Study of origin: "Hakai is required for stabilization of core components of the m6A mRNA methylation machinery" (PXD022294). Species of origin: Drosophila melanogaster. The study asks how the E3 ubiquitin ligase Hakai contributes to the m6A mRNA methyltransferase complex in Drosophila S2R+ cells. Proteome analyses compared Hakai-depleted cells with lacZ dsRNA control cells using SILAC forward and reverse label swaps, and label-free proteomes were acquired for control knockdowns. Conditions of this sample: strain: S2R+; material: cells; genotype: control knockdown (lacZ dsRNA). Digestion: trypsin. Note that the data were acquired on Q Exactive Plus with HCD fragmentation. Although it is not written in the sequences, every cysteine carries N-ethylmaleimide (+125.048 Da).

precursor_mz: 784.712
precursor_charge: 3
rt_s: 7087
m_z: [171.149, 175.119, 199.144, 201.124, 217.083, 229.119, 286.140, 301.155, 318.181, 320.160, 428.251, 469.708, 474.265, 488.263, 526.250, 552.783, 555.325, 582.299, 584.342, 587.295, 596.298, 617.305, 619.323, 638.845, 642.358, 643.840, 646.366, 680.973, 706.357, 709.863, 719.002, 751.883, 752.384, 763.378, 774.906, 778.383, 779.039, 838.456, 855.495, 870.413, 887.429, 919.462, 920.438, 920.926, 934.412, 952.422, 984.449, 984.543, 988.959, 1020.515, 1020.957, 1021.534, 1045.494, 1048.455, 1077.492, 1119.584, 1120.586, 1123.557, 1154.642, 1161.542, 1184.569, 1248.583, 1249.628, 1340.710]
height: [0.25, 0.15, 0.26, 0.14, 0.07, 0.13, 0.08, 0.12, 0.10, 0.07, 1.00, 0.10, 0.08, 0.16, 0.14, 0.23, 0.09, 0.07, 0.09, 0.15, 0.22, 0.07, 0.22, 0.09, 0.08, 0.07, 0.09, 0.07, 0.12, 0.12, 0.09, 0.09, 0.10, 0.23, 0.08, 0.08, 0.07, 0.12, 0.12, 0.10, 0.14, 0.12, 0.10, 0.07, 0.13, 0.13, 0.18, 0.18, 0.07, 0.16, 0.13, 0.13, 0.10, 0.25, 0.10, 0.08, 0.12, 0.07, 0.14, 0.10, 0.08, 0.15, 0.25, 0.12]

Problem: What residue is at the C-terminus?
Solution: R (arginine).

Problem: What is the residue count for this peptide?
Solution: A total of 19 residues.

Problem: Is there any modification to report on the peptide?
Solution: Yes. Reportable: oxidation on M18.

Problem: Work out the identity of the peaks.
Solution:
175.119: y1 +R
619.323: y5
706.357: y6 +S
934.412: y7 +C
1048.455: y8 +N
1161.542: y9 +I
1248.583: y10 +S
952.422: y15 2+
1020.957: y16 2+ +H
680.973: y16 3+
1077.492: y17 2+ +L
199.144: b2 +VV
838.456: b7
488.263: b8 2+ +H
552.783: b9 2+ +E
596.298: b10 2+ +S
709.863: b12 2+ +IN
555.325: y5-CH4SO
642.358: y6-CH4SO
870.413: y7-CH4SO
1184.569: y10-CH4SO
988.959: y16-CH4SO 2+
1045.494: y17-CH4SO 2+
587.295: b10-H2O 2+
643.840: b11-H2O 2+
171.149: a2
763.378: prec-CH4SO 3+
779.039: prec-NH3 3+

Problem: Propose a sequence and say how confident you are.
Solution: VVLHNQFHESINCSPSIM[Oxidation]R (0.99)